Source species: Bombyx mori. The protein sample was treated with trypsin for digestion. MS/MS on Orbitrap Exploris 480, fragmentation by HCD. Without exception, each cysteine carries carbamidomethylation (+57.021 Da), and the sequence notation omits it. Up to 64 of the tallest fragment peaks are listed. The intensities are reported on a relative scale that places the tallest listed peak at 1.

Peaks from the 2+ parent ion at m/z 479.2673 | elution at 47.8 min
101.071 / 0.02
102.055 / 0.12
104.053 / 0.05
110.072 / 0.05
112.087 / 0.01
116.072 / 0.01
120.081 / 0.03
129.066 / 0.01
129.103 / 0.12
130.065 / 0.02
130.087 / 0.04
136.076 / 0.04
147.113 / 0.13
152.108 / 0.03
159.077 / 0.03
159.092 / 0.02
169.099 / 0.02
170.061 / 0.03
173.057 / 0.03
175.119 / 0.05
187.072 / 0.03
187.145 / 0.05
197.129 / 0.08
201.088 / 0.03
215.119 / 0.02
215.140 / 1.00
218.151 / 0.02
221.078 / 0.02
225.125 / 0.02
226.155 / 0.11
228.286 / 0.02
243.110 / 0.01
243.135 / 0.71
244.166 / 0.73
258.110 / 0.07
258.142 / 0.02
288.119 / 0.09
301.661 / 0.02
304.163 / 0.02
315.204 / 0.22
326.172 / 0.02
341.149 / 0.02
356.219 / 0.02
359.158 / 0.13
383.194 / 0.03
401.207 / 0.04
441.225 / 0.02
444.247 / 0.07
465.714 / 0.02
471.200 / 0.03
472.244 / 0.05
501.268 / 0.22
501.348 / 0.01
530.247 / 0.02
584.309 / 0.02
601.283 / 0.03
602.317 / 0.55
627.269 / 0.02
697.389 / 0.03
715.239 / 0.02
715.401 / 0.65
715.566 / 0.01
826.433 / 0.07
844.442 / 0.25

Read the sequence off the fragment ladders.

The precursor appears at m/z 479.2673 with charge 2+; its neutral mass is 956.520 Da.

y series | from C-terminus | start H2O + H+ (19.018):
y1 147.113: +128.095 = K
y2 244.166: +97.053 = P
y3 315.204: +71.038 = A
y4 444.247: +129.043 = E
y5 501.268: +57.021 = G
y6 602.317: +101.049 = T
y7 715.401: +113.084 = L/I
y8 844.442: +129.041 = E
From the last y ion to the intact peptide (MH+): 113.09 = L/I

b series (read from the N-terminus; start 1.007, a proton):
b2 243.135: +242.128 = a gap that could be E + L/I, or K + N
b3 356.219: +113.084 = L/I

The peptide LEITGEAPK is the match, with a theoretical mass of 956.518 Da. These steps cannot tell L from I.

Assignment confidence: 99%
Matched peaks: {"147.113": "y1", "244.166": "y2", "315.204": "y3", "444.247": "y4", "501.268": "y5", "602.317": "y6", "301.661": "y6(2+)", "715.401": "y7", "844.442": "y8", "243.135": "b2", "356.219": "b3", "129.103": "y1-18", "130.087": "y1-17", "226.155": "y2-18", "584.309": "y6-18", "697.389": "y7-18", "826.433": "y8-18", "225.125": "b2-18", "215.140": "a2", "159.077": "int TG", "169.099": "int AP", "187.072": "int GE", "201.088": "int EA", "258.110": "int GEA", "288.119": "int TGE", "359.158": "int TGEA", "401.207": "int EITG", "102.055": "Imm-E"}